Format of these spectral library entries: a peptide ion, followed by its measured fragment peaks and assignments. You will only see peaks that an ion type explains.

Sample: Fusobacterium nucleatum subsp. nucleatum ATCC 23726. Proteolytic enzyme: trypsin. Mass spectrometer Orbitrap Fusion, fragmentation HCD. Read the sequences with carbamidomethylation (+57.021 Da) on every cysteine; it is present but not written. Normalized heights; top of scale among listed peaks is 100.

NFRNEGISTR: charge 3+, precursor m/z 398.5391
112.087	10	R-NH3 immonium
120.081	37	F immonium
157.109	5	y1-H2O+
158.093	15	y1-NH3+
161.092	7	int. ST-CO
175.119	42	y1+
189.087	9	int. ST
234.124	8	a2+
259.141	10	y2-NH3+
276.168	14	y2+
345.189	5	y3-H2O+
346.173	8	y3-NH3+
363.199	100	y3+
401.194	5	b3-NH3+
418.221	6	b3+
466.750	7	y8++
476.283	16	y4+
532.264	5	b4+
533.305	20	y5+
540.284	6	y9++
633.311	6	a5+
661.306	7	b5+
690.333	5	a6+
701.301	7	b6-NH3+
718.329	13	b6+
776.392	6	y7+
Posterior probability: 0.99